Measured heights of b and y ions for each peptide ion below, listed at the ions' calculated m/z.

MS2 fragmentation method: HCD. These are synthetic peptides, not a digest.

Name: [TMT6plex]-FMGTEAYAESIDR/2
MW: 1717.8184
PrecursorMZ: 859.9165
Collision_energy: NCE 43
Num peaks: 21
175.119 100 y1
290.146 8 y2
377.239 46 b1
403.230 5 y3
490.262 29 y4
508.279 18 b2
565.301 10 b3
619.305 4 y5
666.348 15 b4
690.342 6 y6
795.391 41 b5
853.405 5 y7
866.428 38 b6
924.442 15 y8
1029.491 13 b7
1053.485 3 y9
1100.528 6 b8
1154.532 2 y10
1211.554 6 y11
1229.571 3 b9
1342.594 6 y12

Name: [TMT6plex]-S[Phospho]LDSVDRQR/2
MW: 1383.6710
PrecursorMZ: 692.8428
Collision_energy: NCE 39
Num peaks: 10
175.119 64 y1
303.178 76 y2
380.707 25 y6++
397.169 12 b1
438.220 3 y7++
459.279 100 y3
494.762 5 y8++
574.306 6 y4
625.280 12 b3
760.406 30 y6

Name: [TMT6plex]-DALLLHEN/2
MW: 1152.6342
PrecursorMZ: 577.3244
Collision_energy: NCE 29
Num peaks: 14
133.061 1 y1
262.103 6 y2
345.197 4 b1
399.162 34 y3
416.234 5 b2
446.776 74 b6++
511.298 86 b7++
512.246 5 y4
529.318 17 b3
625.330 1 y5
642.402 57 b4
755.486 100 b5
809.452 1 y7
892.545 5 b6

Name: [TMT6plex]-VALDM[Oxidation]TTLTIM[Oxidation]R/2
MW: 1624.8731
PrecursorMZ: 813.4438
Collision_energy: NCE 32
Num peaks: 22
175.119 36 y1
322.154 3 y2
329.239 87 b1
400.276 53 b2
435.238 4 y3
513.360 33 b3
536.286 3 y4
628.387 100 b4
649.370 4 y5
750.418 24 y6
775.422 5 b5
851.466 7 y7
876.470 8 b6
977.518 11 b7
998.501 10 y8
1090.602 9 b8
1113.528 5 y9
1191.649 10 b9
1226.612 3 y10
1297.649 12 y11
1304.733 3 b10
1451.769 3 b11

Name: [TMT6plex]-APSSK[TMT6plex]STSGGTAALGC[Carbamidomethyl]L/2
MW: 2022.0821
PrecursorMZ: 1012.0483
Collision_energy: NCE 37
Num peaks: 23
292.133 18 y2
301.207 49 b1
349.154 6 y3
398.260 12 b2
462.238 3 y4
485.292 3 b3
572.324 3 b4
602.851 5 b8++
631.361 9 b9++
659.872 13 b10++
710.396 60 b11++
745.914 91 b12++
781.433 100 b13++
837.975 29 b14++
866.486 16 b15++
929.582 5 b5
946.501 7 b16++
1016.614 4 b6
1318.737 3 b10
1419.784 4 b11
1490.822 4 b12
1561.859 5 b13
1722.889 4 y16

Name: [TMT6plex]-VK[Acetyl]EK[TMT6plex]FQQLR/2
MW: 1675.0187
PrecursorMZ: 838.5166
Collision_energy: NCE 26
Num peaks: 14
175.119 100 y1
329.239 86 b1
499.344 28 b2
524.827 57 y6++
544.320 21 y4
628.387 54 b3
630.889 21 b6++
674.401 50 y8++
691.389 24 y5
694.919 21 b7++
1048.646 55 y6
1177.689 14 y7
1347.795 46 y8
1388.830 16 b7

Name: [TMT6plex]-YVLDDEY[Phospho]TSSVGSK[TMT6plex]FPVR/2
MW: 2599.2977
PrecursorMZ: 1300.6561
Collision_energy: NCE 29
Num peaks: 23
175.119 27 y1
371.240 50 y3
393.234 33 b1
492.302 37 b2
518.309 22 y4
605.386 28 b3
720.413 100 b4
835.440 73 b5
875.566 5 y5
883.440 6 y13++
940.953 14 y14++
962.598 7 y6
964.482 12 b6
998.467 3 y15++
1019.620 27 y7
1104.543 7 y17++
1118.688 7 y8
1205.720 5 y9
1207.512 6 b7
1213.600 7 b17++
1393.800 4 y11
1765.872 4 y13
1880.899 5 y14

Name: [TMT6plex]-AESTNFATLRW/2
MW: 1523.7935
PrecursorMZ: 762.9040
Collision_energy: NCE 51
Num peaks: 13
205.097 3 y1
301.207 37 b1
361.198 5 y2
430.250 48 b2
474.282 3 y3
517.282 36 b3
575.330 3 y4
618.330 43 b4
646.367 2 y5
732.373 100 b5
879.441 17 b6
950.478 4 b7
1051.526 2 b8

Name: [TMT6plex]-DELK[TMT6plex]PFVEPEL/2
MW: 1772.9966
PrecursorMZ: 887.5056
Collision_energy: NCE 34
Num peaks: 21
132.102 1 y1
261.145 7 y2
345.197 22 b1
358.197 51 y3
474.240 22 b2
487.240 3 y4
521.321 7 b5++
587.324 13 b3
594.347 6 y8++
594.855 64 b6++
644.389 54 b7++
708.911 100 b8++
715.411 2 y10++
757.437 9 b9++
821.958 15 b10++
830.429 4 y7
944.582 20 b4
1187.687 2 y8
1188.703 6 b6
1287.771 5 b7
1416.814 8 b8

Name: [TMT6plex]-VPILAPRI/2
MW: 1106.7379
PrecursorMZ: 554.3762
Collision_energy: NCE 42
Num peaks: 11
329.239 100 b1
385.256 13 y3
426.291 4 b2
456.293 14 y4
488.829 5 b7++
539.375 31 b3
569.377 15 y5
652.460 26 b4
682.461 6 y6
723.497 16 b5
779.514 91 y7

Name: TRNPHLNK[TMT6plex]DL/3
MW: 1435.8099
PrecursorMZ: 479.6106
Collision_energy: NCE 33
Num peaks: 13
258.156 10 b2
303.659 93 b5++
360.201 30 b6++
372.199 25 b3
416.260 8 y5++
417.222 41 b7++
469.252 15 b4
484.790 15 y6++
533.316 16 y7++
604.387 38 y3
606.311 79 b5
718.430 100 y4
831.514 45 y5

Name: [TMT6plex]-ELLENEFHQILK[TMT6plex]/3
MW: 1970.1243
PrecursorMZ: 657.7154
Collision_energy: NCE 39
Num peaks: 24
245.184 2 y2++
359.213 19 b1
376.276 70 y1
434.284 24 y5++
472.297 26 b2
489.360 100 y2
507.819 4 y6++
585.381 32 b3
602.444 83 y3
621.322 26 b8++
629.361 2 y8++
685.351 32 b9++
693.883 1 y9++
714.424 35 b4
730.502 57 y4
741.893 5 b10++
750.425 1 y10++
806.967 2 y11++
828.466 30 b5
867.561 13 y5
957.509 67 b6
1014.630 2 y6
1104.578 40 b7
1241.636 2 b8

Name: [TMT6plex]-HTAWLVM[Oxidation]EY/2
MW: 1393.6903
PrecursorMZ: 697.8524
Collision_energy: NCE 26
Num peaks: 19
182.081 4 y1
311.124 5 y2
363.200 19 b4++
367.229 5 b1
419.742 51 b5++
458.159 41 y3
468.277 5 b2
469.276 42 b6++
539.314 27 b3
542.794 47 b7++
557.228 9 y4
607.315 25 b8++
670.312 3 y5
725.393 50 b4
838.477 88 b5
856.391 3 y6
937.546 100 b6
1084.581 18 b7
1213.624 1 b8